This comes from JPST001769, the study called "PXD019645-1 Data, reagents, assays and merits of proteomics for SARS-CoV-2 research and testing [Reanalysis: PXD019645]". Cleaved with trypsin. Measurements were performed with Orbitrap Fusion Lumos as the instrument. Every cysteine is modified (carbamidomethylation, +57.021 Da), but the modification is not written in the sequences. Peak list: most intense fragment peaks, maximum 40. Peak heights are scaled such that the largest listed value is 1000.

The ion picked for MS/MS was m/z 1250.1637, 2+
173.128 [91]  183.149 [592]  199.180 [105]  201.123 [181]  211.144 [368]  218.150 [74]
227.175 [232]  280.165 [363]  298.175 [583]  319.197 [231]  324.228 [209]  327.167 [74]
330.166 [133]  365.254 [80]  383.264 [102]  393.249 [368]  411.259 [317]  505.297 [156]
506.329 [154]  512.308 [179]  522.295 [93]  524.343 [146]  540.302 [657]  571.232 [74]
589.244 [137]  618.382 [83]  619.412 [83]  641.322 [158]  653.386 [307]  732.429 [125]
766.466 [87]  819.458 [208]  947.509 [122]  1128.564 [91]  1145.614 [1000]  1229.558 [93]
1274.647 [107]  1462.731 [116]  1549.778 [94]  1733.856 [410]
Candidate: ILPISLEPSSSTEPTQSNLSVTAK
Match probability: 98%
Modified residues: none | Calculated mass: 2498.3116 Da | Error: +0.5 ppm | Matched intensity: 84%
What each peak is: 218.150 is y2 +AK, 319.197 is y3 +T, 505.297 is y5 +SV, 618.382 is y6 +L, 732.429 is y7 +N, 819.458 is y8 +S, 947.509 is y9 +Q, 1145.614 is y11 +PT, 1274.647 is y12 +E, 1462.731 is y14 +ST, 1549.778 is y15 +S, 1733.856 is y17 +PS, 227.175 is b2 +IL, 324.228 is b3 +P, 524.343 is b5 +IS, 766.466 is b7 +LE, 201.123 is y2-NH3, 1128.564 is y22-NH3(2+), 506.329 is b5-H2O, 619.412 is b6-H2O, 199.180 is a2, 183.149 is internal LP-CO, 211.144 is internal LP, 280.165 is internal PIS-H2O, 298.175 is internal PIS, 327.167 is internal PTQ, 330.166 is internal SLE, 411.259 is internal LPIS, 540.302 is internal PISLE, 589.244 is internal PSSSTE, 641.322 is internal PTQSNL